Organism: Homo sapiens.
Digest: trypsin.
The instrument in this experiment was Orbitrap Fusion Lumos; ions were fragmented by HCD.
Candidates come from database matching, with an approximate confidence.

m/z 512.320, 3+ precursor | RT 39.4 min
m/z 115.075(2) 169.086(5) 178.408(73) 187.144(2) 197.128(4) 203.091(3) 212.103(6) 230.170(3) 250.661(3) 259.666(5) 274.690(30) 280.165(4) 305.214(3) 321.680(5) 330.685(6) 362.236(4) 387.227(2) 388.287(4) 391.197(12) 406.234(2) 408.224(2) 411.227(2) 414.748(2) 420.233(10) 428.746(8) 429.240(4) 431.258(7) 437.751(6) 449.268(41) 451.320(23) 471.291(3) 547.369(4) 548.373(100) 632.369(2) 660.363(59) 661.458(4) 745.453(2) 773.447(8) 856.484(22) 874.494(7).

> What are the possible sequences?
[TMTpro]-GSPNLTLPK[TMTpro]
Probability correct: 99%

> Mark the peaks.
548.373 y2, 660.363 b4, 449.268 b2, 274.690 y2^2, 451.320 y1, 856.484 b6-18, 773.447 b5, 874.494 b6, 431.258 b2-18, 212.103 int PN, 661.458 y3, 362.236 b1, 305.214 tag ion, 745.453 a5, 632.369 a4

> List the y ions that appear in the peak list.
y1, y2 and y3.

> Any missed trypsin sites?
Missed sites: 0.